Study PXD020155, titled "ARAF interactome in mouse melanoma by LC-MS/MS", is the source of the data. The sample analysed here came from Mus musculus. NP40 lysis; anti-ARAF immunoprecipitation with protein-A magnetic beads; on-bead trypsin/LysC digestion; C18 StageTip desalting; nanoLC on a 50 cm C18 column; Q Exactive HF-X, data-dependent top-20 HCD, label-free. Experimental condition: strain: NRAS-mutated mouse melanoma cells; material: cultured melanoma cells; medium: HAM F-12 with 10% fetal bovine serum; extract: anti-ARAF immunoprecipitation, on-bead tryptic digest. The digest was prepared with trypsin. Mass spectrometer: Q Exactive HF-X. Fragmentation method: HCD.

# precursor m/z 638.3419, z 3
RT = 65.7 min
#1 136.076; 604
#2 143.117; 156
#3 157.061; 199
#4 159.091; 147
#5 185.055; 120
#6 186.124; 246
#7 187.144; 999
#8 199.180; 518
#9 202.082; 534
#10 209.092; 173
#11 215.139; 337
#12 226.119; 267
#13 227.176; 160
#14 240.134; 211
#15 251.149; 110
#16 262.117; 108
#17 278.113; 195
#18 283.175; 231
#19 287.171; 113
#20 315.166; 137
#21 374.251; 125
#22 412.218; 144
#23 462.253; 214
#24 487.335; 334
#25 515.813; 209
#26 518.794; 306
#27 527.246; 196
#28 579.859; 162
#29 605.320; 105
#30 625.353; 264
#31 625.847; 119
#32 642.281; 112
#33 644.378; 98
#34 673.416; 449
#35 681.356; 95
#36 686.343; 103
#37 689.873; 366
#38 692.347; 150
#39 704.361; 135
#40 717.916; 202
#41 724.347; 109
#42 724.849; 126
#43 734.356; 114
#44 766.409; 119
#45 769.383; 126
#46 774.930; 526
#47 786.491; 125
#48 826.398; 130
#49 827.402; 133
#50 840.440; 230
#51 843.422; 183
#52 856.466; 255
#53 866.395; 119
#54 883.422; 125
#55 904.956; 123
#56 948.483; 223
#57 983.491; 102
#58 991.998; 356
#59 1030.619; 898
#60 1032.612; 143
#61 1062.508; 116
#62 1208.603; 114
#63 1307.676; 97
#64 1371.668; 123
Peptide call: SNYNFEKPFLWLARK
Confidence: firm, 99%
Mass error: +2.3 ppm
Explained intensity: 34%
Bond coverage: 10 of 14
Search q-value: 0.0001
Protein: GTP-binding nuclear protein Ran (Ran, P62827)
Residues: 153-167
Protein's organism: Mus musculus
Observed mass: 1912.004 Da
Residues the ladder does not order: S1-N2, P8-F9, A13-K15
Matched peaks: {"1030.62": "y8+", "136.08": "imm(Y)", "202.08": "b2+", "774.93": "y12++", "673.42": "y5+", "487.34": "y4+", "856.47": "y13++", "515.81": "y8++", "717.92": "y11++", "579.86": "y9++", "159.09": "imm(W)", "786.49": "y6+", "374.25": "y3+", "185.06": "b2-NH3+", "644.38": "y10++"}